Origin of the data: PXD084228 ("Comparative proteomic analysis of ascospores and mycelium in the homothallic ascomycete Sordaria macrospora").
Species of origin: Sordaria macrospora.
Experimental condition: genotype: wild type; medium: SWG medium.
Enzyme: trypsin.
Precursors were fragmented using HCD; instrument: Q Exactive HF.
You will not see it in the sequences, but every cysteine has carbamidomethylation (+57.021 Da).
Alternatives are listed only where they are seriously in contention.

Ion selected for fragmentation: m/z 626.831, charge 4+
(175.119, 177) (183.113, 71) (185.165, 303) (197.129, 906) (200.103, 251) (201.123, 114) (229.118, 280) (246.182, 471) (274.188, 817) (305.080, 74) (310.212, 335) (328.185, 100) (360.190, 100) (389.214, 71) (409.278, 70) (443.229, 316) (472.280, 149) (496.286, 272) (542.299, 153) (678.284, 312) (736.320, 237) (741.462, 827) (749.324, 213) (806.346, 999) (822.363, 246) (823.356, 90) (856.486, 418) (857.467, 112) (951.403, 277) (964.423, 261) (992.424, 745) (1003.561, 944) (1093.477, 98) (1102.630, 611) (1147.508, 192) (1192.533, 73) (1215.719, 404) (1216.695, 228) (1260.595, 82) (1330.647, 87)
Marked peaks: 1003.561 y8; 741.462 y6; 1102.630 y9; 246.182 y2; 856.486 y7; 1215.719 y10; 310.212 int(PVL); 496.286 int(LRPE); 964.423 b10; 200.103 b3; 736.320 b8; 472.280 y4; 1093.477 b11
Leading candidate: AAGAESVQIDEPVLVFDLRPEVK with a sodium ion in place of a proton (+21.982 Da) (unlocalised)
Estimated confidence: 0.90
Protein match: 5-methyltetrahydropteroyltriglutamate--homocysteine S-methyltransferase (SMACR_05345, A0A8S8ZWH3)
Location: 200-222
Measured neutral mass: 2503.295 Da